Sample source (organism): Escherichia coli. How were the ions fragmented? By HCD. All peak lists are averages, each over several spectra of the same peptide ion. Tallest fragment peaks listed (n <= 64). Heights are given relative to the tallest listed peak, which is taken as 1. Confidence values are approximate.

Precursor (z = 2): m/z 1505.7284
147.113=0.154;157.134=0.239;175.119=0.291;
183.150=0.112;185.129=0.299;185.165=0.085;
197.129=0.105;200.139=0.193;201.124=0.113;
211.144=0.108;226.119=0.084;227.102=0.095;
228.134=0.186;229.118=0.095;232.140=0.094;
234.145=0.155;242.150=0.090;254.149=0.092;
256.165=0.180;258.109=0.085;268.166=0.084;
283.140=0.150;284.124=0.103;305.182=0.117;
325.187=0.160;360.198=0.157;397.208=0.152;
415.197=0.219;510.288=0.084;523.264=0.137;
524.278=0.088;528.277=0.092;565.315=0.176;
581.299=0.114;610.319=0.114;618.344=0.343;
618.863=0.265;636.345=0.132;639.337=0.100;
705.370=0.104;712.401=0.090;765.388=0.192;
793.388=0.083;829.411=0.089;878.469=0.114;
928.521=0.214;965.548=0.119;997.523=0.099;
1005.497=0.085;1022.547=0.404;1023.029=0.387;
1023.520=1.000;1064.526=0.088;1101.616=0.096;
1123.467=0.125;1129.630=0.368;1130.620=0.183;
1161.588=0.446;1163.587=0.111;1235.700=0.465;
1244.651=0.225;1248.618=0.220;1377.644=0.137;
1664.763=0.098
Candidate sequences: {"IAAGASAVMVGSM[+15.9949]LAGTEESPGEIELYQGR": "possible", "IAAGASAVM[+15.9949]VGSMLAGTEESPGEIELYQGR": "unlikely"}
The doubt is over which residue is modified.
Taxon: Escherichia coli
Labelled peaks (best match): {"1161.588": "y10", "185.129": "b2", "175.119": "y1", "157.134": "a2", "1248.618": "y11", "765.388": "y6", "256.165": "b3", "360.198": "y3", "397.208": "int PGEI", "523.264": "y4", "636.345": "y5", "878.469": "y7", "284.124": "int PGE", "639.337": "int PGEIEL", "1664.763": "y15", "232.140": "y2", "242.150": "int LAG", "524.278": "b7-H2O", "1064.526": "y9"}